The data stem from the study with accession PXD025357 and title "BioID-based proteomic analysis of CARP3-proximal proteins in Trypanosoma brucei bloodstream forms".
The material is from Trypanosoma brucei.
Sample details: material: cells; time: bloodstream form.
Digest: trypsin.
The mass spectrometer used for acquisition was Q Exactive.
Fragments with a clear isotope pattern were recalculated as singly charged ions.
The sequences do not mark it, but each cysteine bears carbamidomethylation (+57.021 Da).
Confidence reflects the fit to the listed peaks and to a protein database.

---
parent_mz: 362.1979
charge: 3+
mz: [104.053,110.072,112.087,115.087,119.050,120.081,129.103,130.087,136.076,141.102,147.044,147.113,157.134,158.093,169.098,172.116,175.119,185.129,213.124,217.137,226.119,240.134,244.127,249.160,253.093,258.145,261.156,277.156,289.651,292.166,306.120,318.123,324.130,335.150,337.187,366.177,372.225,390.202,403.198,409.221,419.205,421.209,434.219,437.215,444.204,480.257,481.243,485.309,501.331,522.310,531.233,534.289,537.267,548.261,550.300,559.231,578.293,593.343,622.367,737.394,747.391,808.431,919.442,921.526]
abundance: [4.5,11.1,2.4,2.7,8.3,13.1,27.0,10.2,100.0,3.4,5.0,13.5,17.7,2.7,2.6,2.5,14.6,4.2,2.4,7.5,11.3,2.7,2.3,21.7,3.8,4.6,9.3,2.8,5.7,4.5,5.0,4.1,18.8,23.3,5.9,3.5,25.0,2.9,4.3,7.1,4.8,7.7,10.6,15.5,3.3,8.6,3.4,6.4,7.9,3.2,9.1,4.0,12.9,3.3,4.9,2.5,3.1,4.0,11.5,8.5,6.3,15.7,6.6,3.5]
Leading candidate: YIADHLPQK - confident
Elemental formula: C50H77N13O14 | Calculated monoisotopic mass: 1083.5713 Da | Backbone bonds with an ion: 7 of 8 | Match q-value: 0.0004 | Precursor neutral mass: 1083.572 Da | Stretches of unproven order: P7-Q8
Ions assigned:
mz,ion
110.072,imm(H)
129.103,y1-H2O+
130.087,y1-NH3+
136.076,imm(Y)
147.113,y1+
249.160,a2+
258.145,y2-NH3+
277.156,b2+
324.130,internal ADH
366.177,internal DHL
372.225,y3+
437.215,internal IADH
485.309,y4+
622.367,y5+
737.394,y6+
808.431,y7+
921.526,y8+